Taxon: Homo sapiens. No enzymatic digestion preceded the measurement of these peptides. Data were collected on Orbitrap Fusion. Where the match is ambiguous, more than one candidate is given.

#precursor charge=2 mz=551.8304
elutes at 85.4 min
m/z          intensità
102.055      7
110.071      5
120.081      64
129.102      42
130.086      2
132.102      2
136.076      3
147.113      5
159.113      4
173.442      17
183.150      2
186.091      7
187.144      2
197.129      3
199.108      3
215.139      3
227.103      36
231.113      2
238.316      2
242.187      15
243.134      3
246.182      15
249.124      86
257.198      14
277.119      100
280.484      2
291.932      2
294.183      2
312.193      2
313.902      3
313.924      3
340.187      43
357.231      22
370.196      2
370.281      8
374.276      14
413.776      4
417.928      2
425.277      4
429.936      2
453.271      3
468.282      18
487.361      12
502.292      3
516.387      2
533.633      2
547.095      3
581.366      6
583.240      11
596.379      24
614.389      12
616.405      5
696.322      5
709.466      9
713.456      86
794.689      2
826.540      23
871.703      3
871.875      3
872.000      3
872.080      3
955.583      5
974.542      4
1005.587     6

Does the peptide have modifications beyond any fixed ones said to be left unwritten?
No modifications to list.

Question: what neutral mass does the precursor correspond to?
1101.646 Da, which is the difference m/z − 1.00728 multiplied by 2.

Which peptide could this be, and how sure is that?
FELPEIKKV
Match confidence: secure, 99%

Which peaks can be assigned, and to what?
immonium E (102.055), immonium F (120.081), internal PE-CO (199.108), internal EL-CO (215.139), internal PE (227.103), internal IK (242.187), internal EL (243.134), y2 (246.182), a2 (249.124), internal KK (257.198), b2 (277.119), internal ELP (340.187), y6++ (357.231), internal IKK (370.281), y3 (374.276), y7++ (413.776), internal LPEI (453.271), internal PEIK (468.282), y4 (487.361), internal PEIKK (596.379), y5 (616.405), y6 (713.456), y7 (826.540), y8 (955.583)

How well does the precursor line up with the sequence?
Referenced to the computed m/z of 551.8290, the error is +2.6 ppm.

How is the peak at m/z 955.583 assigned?
m/z 955.583 is y8: the last 8 residues (ELPEIKKV), charge 1+.

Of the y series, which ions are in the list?
y2, y3, y4, y5, y6, y7 and y8.